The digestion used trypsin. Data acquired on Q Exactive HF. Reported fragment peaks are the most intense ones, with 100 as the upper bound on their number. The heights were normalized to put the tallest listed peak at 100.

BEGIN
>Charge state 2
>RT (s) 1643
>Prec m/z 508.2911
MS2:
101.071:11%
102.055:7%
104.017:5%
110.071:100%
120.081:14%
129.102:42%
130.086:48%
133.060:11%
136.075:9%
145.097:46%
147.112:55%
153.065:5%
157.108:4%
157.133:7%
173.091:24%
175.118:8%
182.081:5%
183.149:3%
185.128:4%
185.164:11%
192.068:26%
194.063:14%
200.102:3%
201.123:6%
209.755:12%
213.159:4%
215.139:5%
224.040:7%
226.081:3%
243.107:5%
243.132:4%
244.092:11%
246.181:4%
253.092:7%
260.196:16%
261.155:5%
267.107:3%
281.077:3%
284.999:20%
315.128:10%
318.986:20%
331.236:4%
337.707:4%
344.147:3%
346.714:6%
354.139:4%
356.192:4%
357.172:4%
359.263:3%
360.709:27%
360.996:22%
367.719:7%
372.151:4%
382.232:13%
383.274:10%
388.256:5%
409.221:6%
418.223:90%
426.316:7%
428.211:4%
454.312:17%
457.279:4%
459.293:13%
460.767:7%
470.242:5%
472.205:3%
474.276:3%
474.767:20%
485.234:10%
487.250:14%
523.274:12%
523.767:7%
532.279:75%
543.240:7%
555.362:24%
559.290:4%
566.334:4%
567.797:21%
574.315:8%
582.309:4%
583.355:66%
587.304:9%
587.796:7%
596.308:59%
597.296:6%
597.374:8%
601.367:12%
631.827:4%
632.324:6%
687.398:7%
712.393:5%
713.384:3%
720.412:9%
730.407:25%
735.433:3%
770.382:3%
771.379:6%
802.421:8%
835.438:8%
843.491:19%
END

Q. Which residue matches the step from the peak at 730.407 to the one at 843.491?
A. Spacing 113.084 -> leucine or isoleucine (L/I), residue mass 113.084.

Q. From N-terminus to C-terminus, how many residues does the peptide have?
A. It has 9 residues.

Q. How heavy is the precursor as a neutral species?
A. With 1.00728 as the proton mass, (m/z − 1.00728) × 2 = 1014.568 Da.

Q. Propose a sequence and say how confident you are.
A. TAIENQLVK (prob. 99%)

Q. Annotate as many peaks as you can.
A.
ion	m/z
y1	147.112
y2	246.181
y3	359.263
y5	601.367
y6	730.407
y7	843.491
b2	173.091
y1-18	129.102
y1-17	130.086
y6-18	712.393
y6-17	713.384
a2	145.097
Q immonium	101.071
E immonium	102.055
Likely co-fragmented peptide: RLIAEHDLDAGAIK [z=3] - y2 260.196, y3 331.236, b3 383.274, y4 388.256, b4 454.312, y5 459.293, y6 574.315, b5 583.355, y7 687.398, b6 720.412, b7 835.438